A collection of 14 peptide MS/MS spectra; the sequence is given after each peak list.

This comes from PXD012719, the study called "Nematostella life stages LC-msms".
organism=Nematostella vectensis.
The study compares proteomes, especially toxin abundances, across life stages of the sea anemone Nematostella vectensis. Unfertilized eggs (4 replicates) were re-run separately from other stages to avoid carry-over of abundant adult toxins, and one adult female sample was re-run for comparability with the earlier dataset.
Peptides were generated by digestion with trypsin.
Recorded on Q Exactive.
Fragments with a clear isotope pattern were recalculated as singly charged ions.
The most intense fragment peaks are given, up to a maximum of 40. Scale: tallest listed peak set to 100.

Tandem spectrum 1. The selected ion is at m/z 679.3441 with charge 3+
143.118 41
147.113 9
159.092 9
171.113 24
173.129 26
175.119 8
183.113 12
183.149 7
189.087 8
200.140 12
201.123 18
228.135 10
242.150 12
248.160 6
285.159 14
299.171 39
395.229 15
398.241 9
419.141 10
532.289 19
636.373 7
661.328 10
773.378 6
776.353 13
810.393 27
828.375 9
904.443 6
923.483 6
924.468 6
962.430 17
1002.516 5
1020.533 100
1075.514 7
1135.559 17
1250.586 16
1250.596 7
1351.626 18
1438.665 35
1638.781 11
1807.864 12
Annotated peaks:
- y1, 175.119
- y9, 1020.533
- y10, 1135.559
- y11, 1250.596
- b2, 228.135
- b15 2+, 773.378
- y9-H2O, 1002.516
- a2, 200.140
Candidate: LNPGPLGHDDSSLKNTTNR [strong]
Modifications: none
Molecular formula: C84H138N28O31
Observed mass: 2035.010 Da

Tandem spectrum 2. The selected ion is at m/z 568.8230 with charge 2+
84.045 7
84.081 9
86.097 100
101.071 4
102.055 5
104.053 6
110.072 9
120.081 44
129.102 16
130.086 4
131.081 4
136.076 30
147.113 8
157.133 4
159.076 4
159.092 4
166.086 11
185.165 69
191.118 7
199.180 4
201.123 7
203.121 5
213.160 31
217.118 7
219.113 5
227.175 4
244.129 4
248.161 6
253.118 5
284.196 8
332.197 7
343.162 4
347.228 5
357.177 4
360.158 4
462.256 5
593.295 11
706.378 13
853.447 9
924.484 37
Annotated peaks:
- y1, 147.113
- y2, 248.161
- y3, 347.228
- y4, 462.256
- y5, 593.295
- y6, 706.378
- y7, 853.447
- y8, 924.484
- b2, 213.160
- b3, 284.196
- y1-H2O, 129.102
- y1-NH3, 130.086
- a2, 185.165
- int AF-CO, 191.118
- int VT, 201.123
- int AF, 219.113
- int AFL, 332.197
- int LMD, 360.158
- K-NH3 immonium, 84.081
- L/I immonium, 86.097
- M immonium, 104.053
- F immonium, 120.081
Candidate: LVAFLMDVTK [very strong]
Modifications: none
Molecular formula: C53H89N11O14S
Observed mass: 1135.631 Da

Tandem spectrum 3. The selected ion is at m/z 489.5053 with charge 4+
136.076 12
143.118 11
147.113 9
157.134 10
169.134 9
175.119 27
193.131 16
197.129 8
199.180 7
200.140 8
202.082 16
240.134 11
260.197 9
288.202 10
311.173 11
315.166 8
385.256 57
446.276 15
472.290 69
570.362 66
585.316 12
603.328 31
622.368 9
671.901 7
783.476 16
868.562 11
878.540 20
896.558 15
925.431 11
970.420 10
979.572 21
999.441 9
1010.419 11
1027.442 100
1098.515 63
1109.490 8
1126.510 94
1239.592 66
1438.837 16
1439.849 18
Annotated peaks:
- y1, 175.119
- y2, 288.202
- y3, 385.256
- y3 2+, 193.131
- y4, 472.290
- y5, 603.328
- y15 3+, 585.316
- b2, 202.082
- b3, 315.166
- b8, 970.420
- b9, 1027.442
- b10, 1126.510
- b11, 1239.592
- b9-NH3, 1010.419
- b10-NH3, 1109.490
- a9, 999.441
- a10, 1098.515
- Y immonium, 136.076
Candidate: SNLYHMSHGVLIMSPLR [very strong]
Modifications: none
Molecular formula: C86H139N25O23S2
Observed mass: 1953.992 Da

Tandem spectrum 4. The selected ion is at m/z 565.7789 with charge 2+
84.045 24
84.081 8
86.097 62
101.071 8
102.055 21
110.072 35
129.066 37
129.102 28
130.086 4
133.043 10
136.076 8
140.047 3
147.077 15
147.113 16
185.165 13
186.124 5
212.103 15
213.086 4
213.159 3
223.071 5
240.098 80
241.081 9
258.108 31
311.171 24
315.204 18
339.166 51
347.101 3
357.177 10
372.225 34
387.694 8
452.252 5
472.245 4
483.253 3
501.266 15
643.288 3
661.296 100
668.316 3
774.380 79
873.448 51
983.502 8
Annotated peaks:
- y1, 147.113
- y3, 315.204
- y4, 372.225
- y5, 501.266
- y6, 661.296
- y7, 774.380
- y7 2+, 387.694
- y8, 873.448
- b2, 258.108
- b3, 357.177
- y1-H2O, 129.102
- y1-NH3, 130.086
- y5-H2O, 483.253
- y6-H2O, 643.288
- y9-H2O, 983.502
- b2-H2O, 240.098
- b2-NH3, 241.081
- b3-H2O, 339.166
- b4-H2O, 452.252
- a1, 102.055
- int VI-CO, 185.165
- int VI, 213.159
- int C[Carbamidomethyl]EG, 347.101
- E-H2O immonium, 84.045
- K-NH3 immonium, 84.081
- L/I immonium, 86.097
- Q immonium, 101.071
- C(cam) immonium, 133.043
Candidate: EQVIC[Carbamidomethyl]EGPAK [very strong]
Modifications: carbamidomethylation on C5
Molecular formula: C47H79N13O17S
Observed mass: 1129.543 Da

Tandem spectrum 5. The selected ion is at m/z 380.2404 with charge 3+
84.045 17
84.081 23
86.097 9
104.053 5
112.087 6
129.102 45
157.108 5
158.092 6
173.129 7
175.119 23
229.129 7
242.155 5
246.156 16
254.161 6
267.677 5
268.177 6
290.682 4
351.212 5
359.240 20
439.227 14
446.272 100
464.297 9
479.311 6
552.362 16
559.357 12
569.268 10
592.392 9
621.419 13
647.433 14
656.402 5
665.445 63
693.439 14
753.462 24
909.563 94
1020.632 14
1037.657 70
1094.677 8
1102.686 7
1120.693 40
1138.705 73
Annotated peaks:
- y1, 175.119
- y2, 246.156
- y3, 359.240
- y4, 446.272
- y5, 559.357
- y6, 656.402
- y7, 753.462
- y8, 909.563
- y9, 1037.657
- b4 2+, 242.155
- b5 2+, 290.682
- b6, 693.439
- y1-H2O, 157.108
- y1-NH3, 158.092
- y2-NH3, 229.129
- y9-NH3, 1020.632
- a6, 665.445
- p, 1138.705
- int RP, 254.161
- int RPP, 351.212
- int RPPL, 464.297
- int KRPP, 479.311
- K-NH3 immonium, 84.081
- L/I immonium, 86.097
- R-NH3 immonium, 112.087
Candidate: TKRPPLSLAR [very strong]
Modifications: none
Molecular formula: C50H91N17O13
Observed mass: 1137.699 Da

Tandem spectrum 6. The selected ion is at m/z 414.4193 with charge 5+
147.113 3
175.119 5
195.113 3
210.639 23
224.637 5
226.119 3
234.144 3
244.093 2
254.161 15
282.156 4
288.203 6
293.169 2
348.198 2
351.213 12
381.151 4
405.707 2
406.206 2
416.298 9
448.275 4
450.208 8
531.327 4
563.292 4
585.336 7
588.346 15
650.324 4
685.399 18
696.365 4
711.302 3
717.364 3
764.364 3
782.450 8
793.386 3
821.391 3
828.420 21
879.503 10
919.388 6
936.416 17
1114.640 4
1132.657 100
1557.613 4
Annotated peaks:
- y1, 175.119
- y2, 288.203
- y3, 416.298
- y4, 531.327
- y5, 588.346
- y6, 685.399
- y7, 782.450
- y8, 879.503
- y10, 1132.657
- b2, 226.119
- b4, 450.208
- b5, 563.292
- b6, 650.324
- b7, 764.364
- b8, 821.391
- b9, 936.416
- y10-H2O, 1114.640
- b9-NH3, 919.388
- int PP, 195.113
- int PR, 254.161
- int PRP, 351.213
Candidate: PQSHLSNGDPRPPPGDKLR [very strong]
Modifications: none
Molecular formula: C88H142N30O28
Observed mass: 2067.060 Da

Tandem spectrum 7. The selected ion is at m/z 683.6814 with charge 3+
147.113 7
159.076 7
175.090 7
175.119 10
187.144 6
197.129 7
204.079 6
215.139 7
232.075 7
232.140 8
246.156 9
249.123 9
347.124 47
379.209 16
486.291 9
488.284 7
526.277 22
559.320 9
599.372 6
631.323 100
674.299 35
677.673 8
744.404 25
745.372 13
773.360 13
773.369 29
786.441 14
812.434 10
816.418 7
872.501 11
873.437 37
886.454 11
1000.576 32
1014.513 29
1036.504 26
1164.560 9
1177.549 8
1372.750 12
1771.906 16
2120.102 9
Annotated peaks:
- y1, 175.119
- y5, 631.323
- y6, 744.404
- y7, 872.501
- b10, 1177.549
- b15 2+, 873.437
- a2, 249.123
- p-H2O 3+, 677.673
Candidate: EFTQKDEDAIKIPVMER [strong]
Modifications: none
Molecular formula: C89H145N23O30S
Observed mass: 2048.022 Da

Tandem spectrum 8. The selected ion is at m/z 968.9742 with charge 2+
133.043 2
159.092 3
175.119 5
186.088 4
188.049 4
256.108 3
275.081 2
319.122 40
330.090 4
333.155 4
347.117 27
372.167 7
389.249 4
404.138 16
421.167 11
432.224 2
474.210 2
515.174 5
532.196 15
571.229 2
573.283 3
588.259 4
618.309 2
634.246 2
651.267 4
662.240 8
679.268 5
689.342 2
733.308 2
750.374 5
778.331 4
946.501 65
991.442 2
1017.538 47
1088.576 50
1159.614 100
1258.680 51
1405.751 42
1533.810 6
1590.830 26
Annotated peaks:
- y1, 175.119
- y3, 389.249
- y6, 750.374
- y8, 946.501
- y9, 1017.538
- y10, 1088.576
- y11, 1159.614
- y12, 1258.680
- y13, 1405.751
- y14, 1533.810
- y15, 1590.830
- b2, 347.117
- b3, 404.138
- b4, 532.196
- b5, 679.268
- b6, 778.331
- b9, 991.442
- b4-NH3, 515.174
- b5-NH3, 662.240
- a1, 133.043
- a2, 319.122
- a5, 651.267
- int GQ, 186.088
- int GQF, 333.155
- int WGQ, 372.167
- int GQFV, 432.224
- W immonium, 159.092
Candidate: C[Carbamidomethyl]WGQFVAAAPVTMETLR [very strong]
Modifications: carbamidomethylation on C1
Molecular formula: C86H133N23O24S2
Observed mass: 1935.934 Da

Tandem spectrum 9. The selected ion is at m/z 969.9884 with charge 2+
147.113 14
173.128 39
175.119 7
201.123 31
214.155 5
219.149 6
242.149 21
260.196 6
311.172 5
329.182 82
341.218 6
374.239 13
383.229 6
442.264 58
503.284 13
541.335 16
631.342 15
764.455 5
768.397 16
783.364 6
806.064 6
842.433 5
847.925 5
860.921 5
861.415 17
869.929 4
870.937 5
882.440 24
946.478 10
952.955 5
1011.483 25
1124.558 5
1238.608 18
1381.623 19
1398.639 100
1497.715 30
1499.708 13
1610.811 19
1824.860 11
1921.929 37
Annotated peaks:
- y1, 147.113
- y2, 260.196
- y3, 374.239
- y4, 503.284
- y5, 631.342
- y6, 768.397
- y7, 882.440
- y8, 1011.483
- y9, 1124.558
- y10, 1238.608
- y11, 1398.639
- y12, 1497.715
- y13, 1610.811
- y14 2+, 869.929
- b2, 201.123
- b3, 329.182
- b4, 442.264
- b5, 541.335
- b13 2+, 783.364
- y11-NH3, 1381.623
- y14-H2O 2+, 860.921
- y14-NH3 2+, 861.415
- b3-H2O, 311.172
- a2, 173.128
- int LQ-CO, 214.155
- int LQ, 242.149
- int QLV, 341.218
Candidate: SLQLVC[Carbamidomethyl]NLENHQENIK [very strong]
Modifications: carbamidomethylation on C6
Molecular formula: C81H135N25O28S
Observed mass: 1937.962 Da

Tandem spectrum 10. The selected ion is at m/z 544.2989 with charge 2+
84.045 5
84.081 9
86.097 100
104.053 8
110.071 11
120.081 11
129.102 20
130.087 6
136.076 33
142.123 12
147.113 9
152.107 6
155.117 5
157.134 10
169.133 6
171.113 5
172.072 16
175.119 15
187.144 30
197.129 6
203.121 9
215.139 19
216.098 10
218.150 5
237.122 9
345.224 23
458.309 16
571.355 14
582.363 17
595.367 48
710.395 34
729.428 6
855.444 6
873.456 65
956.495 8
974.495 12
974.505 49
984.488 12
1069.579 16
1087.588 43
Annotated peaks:
- y1, 175.119
- y3, 345.224
- y4, 458.309
- y5, 595.367
- y6, 710.395
- y7, 873.456
- y8, 974.505
- b2, 215.139
- y7-H2O, 855.444
- y8-H2O, 956.495
- b2-H2O, 197.129
- a2, 187.144
- p, 1087.588
- int IG, 171.113
- L/I immonium, 86.097
- H immonium, 110.071
- Y immonium, 136.076
Candidate: LTYDHIGLR [very strong]
Modifications: none
Molecular formula: C49H78N14O14
Observed mass: 1086.583 Da

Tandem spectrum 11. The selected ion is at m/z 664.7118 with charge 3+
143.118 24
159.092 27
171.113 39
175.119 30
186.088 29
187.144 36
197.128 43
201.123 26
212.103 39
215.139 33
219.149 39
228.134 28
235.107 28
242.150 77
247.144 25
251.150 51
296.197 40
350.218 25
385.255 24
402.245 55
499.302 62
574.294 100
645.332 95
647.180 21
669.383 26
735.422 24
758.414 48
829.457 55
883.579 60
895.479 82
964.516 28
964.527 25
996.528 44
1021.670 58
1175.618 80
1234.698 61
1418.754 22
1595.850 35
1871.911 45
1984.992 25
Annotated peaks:
- y1, 175.119
- y4, 402.245
- y6, 574.294
- y7, 645.332
- y8, 758.414
- y9, 829.457
- b2, 171.113
- b3, 242.150
- a2, 143.118
- int LGG, 228.134
Candidate: AVALPLGALGGGSVALAGDGGLR [strong]
Modifications: none
Molecular formula: C87H150N26O27
Observed mass: 1991.114 Da

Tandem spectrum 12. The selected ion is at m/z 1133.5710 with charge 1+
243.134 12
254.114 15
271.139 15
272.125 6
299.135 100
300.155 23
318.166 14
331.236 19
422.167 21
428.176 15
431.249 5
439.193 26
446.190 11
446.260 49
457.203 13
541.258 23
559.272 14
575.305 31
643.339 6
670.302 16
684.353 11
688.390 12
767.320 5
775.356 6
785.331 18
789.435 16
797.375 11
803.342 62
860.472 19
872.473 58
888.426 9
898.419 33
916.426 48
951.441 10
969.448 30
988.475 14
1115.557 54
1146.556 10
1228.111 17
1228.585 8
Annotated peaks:
- y3, 331.236
- y4, 446.260
- y5, 575.305
- y6, 688.390
- y7, 789.435
- y8, 860.472
- b5, 446.190
- b6, 559.272
- b8, 803.342
- b9, 916.426
- b5-H2O, 428.176
- b6-H2O, 541.258
- b7-H2O, 670.302
- b8-H2O, 785.331
- b9-H2O, 898.419
- b10-H2O, 969.448
- a9, 888.426
- p-H2O, 1115.557
- int LE, 243.134
- int DLA, 300.155
Candidate: SGEATLEDLAK [very strong]
Modifications: none
Molecular formula: C47H80N12O20
Observed mass: 1132.564 Da

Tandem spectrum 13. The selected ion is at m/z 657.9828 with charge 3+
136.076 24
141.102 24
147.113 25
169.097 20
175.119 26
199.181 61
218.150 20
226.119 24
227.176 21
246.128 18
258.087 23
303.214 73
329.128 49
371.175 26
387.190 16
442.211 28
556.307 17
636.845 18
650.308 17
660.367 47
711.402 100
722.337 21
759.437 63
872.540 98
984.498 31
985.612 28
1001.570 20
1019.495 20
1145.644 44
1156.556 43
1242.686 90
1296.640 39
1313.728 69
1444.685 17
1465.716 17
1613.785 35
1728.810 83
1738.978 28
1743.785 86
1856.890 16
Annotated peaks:
- y1, 175.119
- y2, 303.214
- y7, 1019.495
- y8, 1156.556
- y10 2+, 722.337
- y12, 1613.785
- y13, 1728.810
- b3-H2O, 226.119
- int DAVT, 387.190
- Y immonium, 136.076
Candidate: GSVDAVTWHQYYFDKR [strong]
Modifications: none
Molecular formula: C91H126N24O26
Observed mass: 1970.927 Da

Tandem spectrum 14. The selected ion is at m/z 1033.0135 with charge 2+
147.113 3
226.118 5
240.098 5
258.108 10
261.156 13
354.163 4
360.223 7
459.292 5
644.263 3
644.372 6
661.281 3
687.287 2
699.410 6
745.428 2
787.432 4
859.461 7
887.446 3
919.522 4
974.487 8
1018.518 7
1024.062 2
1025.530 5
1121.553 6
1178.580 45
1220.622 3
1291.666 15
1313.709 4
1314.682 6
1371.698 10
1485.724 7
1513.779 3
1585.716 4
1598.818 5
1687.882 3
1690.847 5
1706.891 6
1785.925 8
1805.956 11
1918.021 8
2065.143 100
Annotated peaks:
- y1, 147.113
- y2, 261.156
- y3, 360.223
- y4, 459.292
- y6, 644.372
- y7, 745.428
- y8, 859.461
- y9, 974.487
- y10, 1121.553
- y11, 1178.580
- y12, 1291.666
- y16, 1690.847
- b7, 661.281
- b9, 887.446
- b3-H2O, 258.108
Candidate: TSSVGNDILGFDNTGQVVNK [very strong]
Modifications: none
Molecular formula: C87H141N25O33
Observed mass: 2064.012 Da